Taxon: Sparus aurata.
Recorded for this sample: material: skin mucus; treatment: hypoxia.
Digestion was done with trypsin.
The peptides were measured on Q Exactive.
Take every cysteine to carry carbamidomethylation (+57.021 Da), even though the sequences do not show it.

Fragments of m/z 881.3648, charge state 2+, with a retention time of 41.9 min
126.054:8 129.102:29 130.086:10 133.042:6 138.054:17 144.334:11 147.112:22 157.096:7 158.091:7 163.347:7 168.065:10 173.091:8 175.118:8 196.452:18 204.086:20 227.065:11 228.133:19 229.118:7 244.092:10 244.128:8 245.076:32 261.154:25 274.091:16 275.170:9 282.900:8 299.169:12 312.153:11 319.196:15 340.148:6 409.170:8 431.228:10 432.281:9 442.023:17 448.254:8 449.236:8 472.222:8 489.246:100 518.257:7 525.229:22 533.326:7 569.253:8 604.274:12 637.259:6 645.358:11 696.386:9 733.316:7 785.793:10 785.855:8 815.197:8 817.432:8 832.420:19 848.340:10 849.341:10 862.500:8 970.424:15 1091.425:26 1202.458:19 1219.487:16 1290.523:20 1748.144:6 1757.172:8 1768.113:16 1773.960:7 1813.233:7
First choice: EDLNAQDQDEDPMNK
Certainty: 99%
Chemical formula: C69H108N20O32S; Mass error: -0.5 ppm; Explained intensity: 51%; Cleavages seen: 10 of 14; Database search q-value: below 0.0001; Protein's organism: Sparus aurata; Measured neutral mass: 1760.715 Da; Order not fixed by the main ion series: E1-D2, L3-N4, D7-Q8, P12-M13
Matched peaks:
126.054 8 none
129.102 29 y1-H2O
130.086 10 y1-NH3
133.042 6 none
138.054 17 none
144.334 11 none
147.112 22 y1
157.096 7 none
158.091 7 none
163.347 7 none
168.065 10 none
173.091 8 none
175.118 8 none
196.452 18 none
204.086 20 none
227.065 11 b2-H2O
228.133 19 internal LN
229.118 7 internal DL
244.092 10 internal QD
244.128 8 y2-NH3
245.076 32 b2
261.154 25 y2
274.091 16 none
275.170 9 none
282.900 8 none
299.169 12 internal LNA
312.153 11 none
319.196 15 none
340.148 6 b3-H2O
409.170 8 none
431.228 10 none
432.281 9 none
442.023 17 none
448.254 8 none
449.236 8 none
472.222 8 y4-NH3
489.246 100 y4
518.257 7 none
525.229 22 b5-H2O
533.326 7 none
569.253 8 none
604.274 12 y5
637.259 6 none
645.358 11 none
696.386 9 none
733.316 7 y6
785.793 10 none
785.855 8 none
815.197 8 none
817.432 8 none
832.420 19 none
848.340 10 y7
849.341 10 y7 iso1
862.500 8 none
970.424 15 none
1091.425 26 y9
1202.458 19 y10-NH3
1219.487 16 y10
1290.523 20 y11
1748.144 6 none
1757.172 8 none
1768.113 16 none
1773.960 7 none
1813.233 7 none